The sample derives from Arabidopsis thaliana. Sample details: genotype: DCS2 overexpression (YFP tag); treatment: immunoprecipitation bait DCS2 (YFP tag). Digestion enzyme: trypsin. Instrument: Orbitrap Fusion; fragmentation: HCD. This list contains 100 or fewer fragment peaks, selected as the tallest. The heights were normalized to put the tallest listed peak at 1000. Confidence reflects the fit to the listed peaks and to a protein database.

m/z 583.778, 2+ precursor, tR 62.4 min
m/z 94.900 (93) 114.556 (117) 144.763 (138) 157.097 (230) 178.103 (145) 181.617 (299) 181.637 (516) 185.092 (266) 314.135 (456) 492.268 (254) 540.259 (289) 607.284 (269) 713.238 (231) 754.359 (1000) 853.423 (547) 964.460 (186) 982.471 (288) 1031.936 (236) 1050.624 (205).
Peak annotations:
492.268 y4+
607.284 y5+
754.359 y6+
853.423 y7+
982.471 y8+
540.259 y9++
185.092 b2+
314.135 b3+
964.460 y8-H2O+
157.097 a2+
Peptide matches:
1. SPEVFDSMVR, probability 99%
Mods: none
Molecular formula: C50H79N13O17S
Monoisotopic mass: 1165.5438 Da
Explained intensity: 66%
Bond coverage: 6 of 9
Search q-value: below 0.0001
Order taken from the database: S7-R10